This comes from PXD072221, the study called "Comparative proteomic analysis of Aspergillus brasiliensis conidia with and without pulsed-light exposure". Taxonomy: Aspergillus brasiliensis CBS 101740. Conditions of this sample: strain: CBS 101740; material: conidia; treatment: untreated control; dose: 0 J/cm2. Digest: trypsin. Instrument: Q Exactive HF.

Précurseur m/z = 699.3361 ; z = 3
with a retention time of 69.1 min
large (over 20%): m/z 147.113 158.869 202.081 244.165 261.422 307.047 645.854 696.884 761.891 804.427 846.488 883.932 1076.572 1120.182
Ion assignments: 147.113 y1 +K, 244.165 y2 +P, 846.488 y7, 1076.572 y9 +TE, 645.854 y11++ +TL, 761.891 y13++ +MT, 883.932 y15++ +DE, 202.081 b3 +GGS
Match: GGSQDEMTTLTEFLGREPK - 90%
Mods: none
Formula: C88H142N24O33S
Theoretical neutral mass: 2094.9892 Da
Precursor mass error: -1.3 ppm
Intensity explained: 63%
Bonds covered: 8 of 18
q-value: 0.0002
Source protein: Peptidase M3A/M3B catalytic domain-containing protein (ASPBRDRAFT_54188, A0A1L9UL03)
Position in protein: 687-705
Organism: Aspergillus brasiliensis
Order not shown by the fragments: G1-S3, D5-E6, M7-T8, T9-L10, T11-E12, F13-E17